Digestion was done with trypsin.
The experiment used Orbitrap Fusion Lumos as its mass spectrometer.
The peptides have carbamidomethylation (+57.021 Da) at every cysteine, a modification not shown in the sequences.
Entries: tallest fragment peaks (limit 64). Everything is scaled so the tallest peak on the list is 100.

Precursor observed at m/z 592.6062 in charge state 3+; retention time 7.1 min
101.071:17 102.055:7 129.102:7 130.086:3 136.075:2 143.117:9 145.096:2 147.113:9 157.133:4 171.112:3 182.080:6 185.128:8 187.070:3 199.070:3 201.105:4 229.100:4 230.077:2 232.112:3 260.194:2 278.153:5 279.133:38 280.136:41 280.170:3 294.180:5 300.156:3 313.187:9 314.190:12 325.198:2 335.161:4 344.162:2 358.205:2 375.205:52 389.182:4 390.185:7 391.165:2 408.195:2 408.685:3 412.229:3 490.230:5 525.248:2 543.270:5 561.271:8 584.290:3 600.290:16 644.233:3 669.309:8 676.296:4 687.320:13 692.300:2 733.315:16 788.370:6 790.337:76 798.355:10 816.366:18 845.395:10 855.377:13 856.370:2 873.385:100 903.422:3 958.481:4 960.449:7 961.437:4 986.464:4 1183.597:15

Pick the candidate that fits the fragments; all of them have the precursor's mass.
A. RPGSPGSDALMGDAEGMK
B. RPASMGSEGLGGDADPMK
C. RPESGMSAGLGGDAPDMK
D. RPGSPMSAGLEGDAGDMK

B, namely RPASMGSEGLGGDADPMK. Matched b and y ion counts: 3 for A, 20 for B, 13 for C and 3 for D.

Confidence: near certain, 99%
Annotation:
  873.385 b9
  790.337 y8
  375.205 y3
  816.366 b8
  600.290 b6
  733.315 y7
  855.377 b9-H2O
  687.320 b7
  798.355 b8-H2O
  845.395 a9
  147.113 y1
  143.117 internal GL-CO
  669.309 b7-H2O
  561.271 y5
  960.449 y10
  102.055 Imm-E
  129.102 y1-H2O
  788.370 a8
  543.270 b5
  278.153 y2
  490.230 y4
  676.296 y6
  335.161 b7-H2O++
  986.464 b10
  201.105 internal PM-CO
  229.100 internal PM
  130.086 y1-NH3
  412.229 b4
  300.156 internal EGL
  171.112 internal GL
  408.685 b8++
  187.070 internal EG
  903.422 y9
  230.077 internal GGD
  692.300 b15-H2O++
  344.162 b7++
  325.198 b3